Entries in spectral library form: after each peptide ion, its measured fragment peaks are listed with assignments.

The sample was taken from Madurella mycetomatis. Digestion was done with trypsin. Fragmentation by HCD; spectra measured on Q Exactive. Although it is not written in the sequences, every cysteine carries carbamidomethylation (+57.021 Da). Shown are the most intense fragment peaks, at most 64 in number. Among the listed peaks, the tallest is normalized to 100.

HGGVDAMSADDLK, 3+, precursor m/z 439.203
731.37; 100 | 660.33; 89 | 466.20; 56 "b5" | 175.12; 47 | 575.28; 37 | 537.24; 37 "b6" | 191.12; 35 | 260.20; 33 "y2" | 147.11; 31 "y1" | 648.32; 28 "y6"
389.13; 25 "int(SADD)" | 509.25; 24 "a6" | 159.08; 24 | 195.09; 23 "b2" | 533.30; 22 | 474.27; 20 | 690.33; 20 | 375.23; 19 | 351.18; 19 "b4" | 345.23; 18
766.38; 16 | 170.06; 16 | 205.10; 15 | 252.11; 15 "b3" | 187.07; 15 | 446.23; 15 | 323.18; 15 "a4" | 448.19; 15 "b5-H2O" | 302.10; 14 "int(ADD)" | 674.34; 14
201.12; 13 | 159.09; 13 | 219.11; 13 | 613.33; 13 | 158.09; 13 | 173.13; 12 | 490.25; 12 "y4" | 679.34; 12 | 561.29; 12 "y5" | 532.28; 12
274.10; 12 "int(SAD)" | 618.32; 11 | 317.19; 11 | 634.35; 10 | 234.10; 9 "b3-H2O" | 519.23; 9 "b6-H2O" | 545.33; 9 | 332.19; 8 | 446.28; 8 | 300.17; 8
207.11; 8 | 262.15; 7 | 461.23; 7 | 244.17; 7 | 143.12; 7 | 542.29; 7 | 240.13; 6 | 141.07; 6 | 171.11; 6 | 231.06; 6
183.11; 6 | 167.09; 6 "a2" | 171.08; 6 | 245.12; 6
Conf.: confident

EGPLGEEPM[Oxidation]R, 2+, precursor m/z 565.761
346.22; 100 | 251.15; 68 | 670.32; 45 "y6-CH4SO" | 364.23; 36 | 223.16; 23 | 734.31; 17 "y6" | 266.11; 17 "b3-H2O" | 355.21; 13 "y3-CH4SO" | 175.12; 12 "y1" | 183.15; 12
203.10; 11 | 783.40; 9 "y7-CH4SO" | 484.25; 7 "y4-CH4SO" | 847.39; 7 "y7" | 316.19; 7 | 419.21; 6 "y3" | 613.29; 5 "y5-CH4SO" | 890.46; 5 | 351.20; 5 | 338.18; 4
178.13; 4 | 187.07; 4 "b2" | 155.08; 4 | 185.16; 4 | 211.14; 4 | 548.25; 4 "y4" | 201.12; 3 | 318.23; 3 | 777.37; 3 | 159.08; 3 "a2"
402.18; 3 "y3-NH3" | 158.09; 3 "y1-NH3" | 436.22; 3 "b5-H2O" | 147.11; 2 | 183.08; 2 | 169.06; 2 "b2-H2O" | 648.32; 2 | 652.31; 2 | 677.29; 2 "y5" | 837.37; 2
920.43; 2 | 301.20; 2 | 284.12; 2 "b3" | 408.22; 2 | 607.27; 2 | 268.16; 2 | 643.29; 2 | 369.21; 2 | 181.10; 2 | 198.12; 2
245.11; 2 | 880.44; 2 | 894.45; 2 | 632.35; 2 | 229.12; 1 | 466.24; 1 | 754.30; 1 | 183.11; 1 | 492.25; 1 | 602.33; 1
760.40; 1 | 233.14; 1 | 141.07; 1 | 817.44; 1
Conf.: confident

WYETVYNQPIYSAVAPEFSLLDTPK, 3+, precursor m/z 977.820
1146.60; 100 "y10" | 227.10; 46 "int(PE)" | 183.15; 41 "int(PI-CO)" | 1217.64; 37 "y11" | 322.16; 35 "a2" | 1084.47; 34 "b8" | 244.17; 33 "y2" | 920.51; 33 "y8" | 374.17; 26 "int(PEF)" | 802.40; 25
345.21; 23 "y3" | 661.30; 23 "b5-H2O" | 573.33; 23 "y5" | 199.11; 22 "int(TP)" | 350.15; 22 "b2" | 211.14; 22 "int(PI)" | 773.44; 21 "y7" | 159.09; 21 "immonium W" | 1067.45; 20 "b8-NH3" | 233.09; 19
406.17; 18 "int(YNQ)" | 562.23; 18 "b4-H2O" | 574.29; 18 | 679.31; 17 "b5" | 305.13; 16 | 460.24; 16 "y4" | 443.24; 15 | 573.81; 15 "y10++" | 376.15; 15 | 243.11; 14 "int(NQ)"
556.28; 14 | 304.13; 14 | 903.45; 14 | 479.19; 14 "b3" | 921.53; 13 | 461.19; 13 | 278.11; 13 "int(YN)" | 1049.58; 12 | 1316.71; 12 "y12" | 546.30; 12
1128.59; 12 "y10-H2O" | 686.41; 11 "y6" | 580.24; 11 "b4" | 687.37; 11 "int(PEFSLL)" | 389.14; 11 | 842.37; 10 "b6" | 1066.46; 10 "b8-H2O" | 475.22; 10 | 651.31; 10 "a5" | 442.23; 10 "y4-H2O"
563.23; 9 | 409.21; 9 | 312.15; 8 | 374.21; 8 "int(PIY)" | 346.18; 8 | 443.19; 8 | 542.74; 8 | 545.20; 7 | 616.30; 7 | 250.12; 7
885.44; 7 | 330.18; 7 | 514.27; 7 | 873.43; 7
Conf.: confident

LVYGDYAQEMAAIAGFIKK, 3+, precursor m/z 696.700
185.16; 100 "a2" | 336.12; 56 "int(YGD)" | 275.21; 32 "y2" | 663.42; 32 "y6" | 1178.65; 27 "y11" | 1049.62; 25 "y10" | 334.15; 23 | 592.38; 23 "y5" | 918.58; 23 "y9" | 776.51; 22 "y7"
847.54; 21 "y8" | 1377.77; 18 "y13" | 389.22; 18 "int(IAGF)" | 471.19; 17 | 159.09; 16 | 884.57; 16 | 306.16; 16 | 881.81; 16 | 235.15; 14 | 213.16; 11 "b2"
245.13; 11 | 174.83; 9 | 144.70; 8
Conf.: confident